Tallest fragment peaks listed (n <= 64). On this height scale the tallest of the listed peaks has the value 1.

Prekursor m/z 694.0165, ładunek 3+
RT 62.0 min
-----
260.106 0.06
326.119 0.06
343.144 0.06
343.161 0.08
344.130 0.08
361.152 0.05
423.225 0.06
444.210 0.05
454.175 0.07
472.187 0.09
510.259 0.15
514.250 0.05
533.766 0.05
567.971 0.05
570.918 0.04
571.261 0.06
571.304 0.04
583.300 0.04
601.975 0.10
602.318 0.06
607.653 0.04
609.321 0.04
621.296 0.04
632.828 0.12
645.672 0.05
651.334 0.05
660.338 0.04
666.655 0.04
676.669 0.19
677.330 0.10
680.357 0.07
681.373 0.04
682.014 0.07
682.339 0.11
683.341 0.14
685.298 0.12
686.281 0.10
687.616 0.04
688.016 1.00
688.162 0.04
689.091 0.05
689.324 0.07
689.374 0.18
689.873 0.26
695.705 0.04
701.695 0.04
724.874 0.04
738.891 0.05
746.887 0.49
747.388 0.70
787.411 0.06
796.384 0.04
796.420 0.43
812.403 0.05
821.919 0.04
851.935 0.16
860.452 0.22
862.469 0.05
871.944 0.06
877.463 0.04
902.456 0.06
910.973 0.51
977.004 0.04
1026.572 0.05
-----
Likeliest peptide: QMTQVDLVVRDDAVSFEK
Conf.: 99%
Mods: none; Explained intensity: 73%; Bonds covered: 13 of 17; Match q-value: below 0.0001
Labelled peaks: {"423.225": "y3", "510.259": "y4", "609.321": "y5", "680.357": "y6", "533.766": "y9 2+", "583.300": "y10 2+", "632.828": "y11 2+", "689.374": "y12 2+", "746.887": "y13 2+", "796.420": "y14 2+", "860.452": "y15 2+", "910.973": "y16 2+", "607.653": "y16 3+", "651.334": "y17 3+", "260.106": "b2", "361.152": "b3", "787.411": "y14-H2O 2+", "851.935": "y15-NH3 2+", "902.456": "y16-NH3 2+", "343.144": "b3-H2O", "344.130": "b3-NH3", "472.187": "b4-NH3", "571.261": "b5-NH3", "685.298": "b6-H2O", "686.281": "b6-NH3", "688.016": "parent-H2O 3+", "343.161": "int(QVD)", "444.210": "int(TQVD)", "689.873": "y12 2+ iso1", "747.388": "y13 2+ iso1"}

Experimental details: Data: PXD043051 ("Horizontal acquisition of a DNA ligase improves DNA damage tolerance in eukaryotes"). Sample origin: Adineta vaga. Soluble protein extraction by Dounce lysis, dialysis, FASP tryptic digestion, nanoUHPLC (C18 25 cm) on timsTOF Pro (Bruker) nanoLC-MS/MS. Recorded for this sample: material: whole animal soluble protein extract. Protease for the digest: trypsin. MS instrument: timsTOF Pro.